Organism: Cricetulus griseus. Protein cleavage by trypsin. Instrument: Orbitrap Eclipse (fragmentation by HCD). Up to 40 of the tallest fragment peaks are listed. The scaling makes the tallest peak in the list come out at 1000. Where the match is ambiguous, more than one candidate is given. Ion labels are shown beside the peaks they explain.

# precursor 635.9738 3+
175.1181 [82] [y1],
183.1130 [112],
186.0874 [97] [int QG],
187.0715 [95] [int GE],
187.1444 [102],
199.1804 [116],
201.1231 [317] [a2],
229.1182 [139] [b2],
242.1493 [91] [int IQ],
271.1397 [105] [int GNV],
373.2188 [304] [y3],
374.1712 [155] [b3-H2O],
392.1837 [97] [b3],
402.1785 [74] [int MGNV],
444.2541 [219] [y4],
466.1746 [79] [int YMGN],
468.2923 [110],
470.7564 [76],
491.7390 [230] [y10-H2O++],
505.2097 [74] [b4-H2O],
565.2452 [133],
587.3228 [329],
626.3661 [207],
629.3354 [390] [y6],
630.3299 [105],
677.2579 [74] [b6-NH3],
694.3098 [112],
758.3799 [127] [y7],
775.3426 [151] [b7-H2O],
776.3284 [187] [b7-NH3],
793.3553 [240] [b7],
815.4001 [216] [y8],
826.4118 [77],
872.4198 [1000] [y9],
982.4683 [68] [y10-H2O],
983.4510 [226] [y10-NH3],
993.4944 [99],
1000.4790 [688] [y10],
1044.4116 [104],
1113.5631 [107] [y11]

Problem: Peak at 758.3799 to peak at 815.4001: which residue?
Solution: Subtraction gives 57.0202, which matches the residue mass of glycine (G) (57.0215).

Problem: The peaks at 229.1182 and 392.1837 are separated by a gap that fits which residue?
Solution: The residue mass of tyrosine (Y) is 163.0633, which matches the gap of 163.0655.

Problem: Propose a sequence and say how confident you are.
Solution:
1) EVYMGNVIQGGEGQAPTR, very strong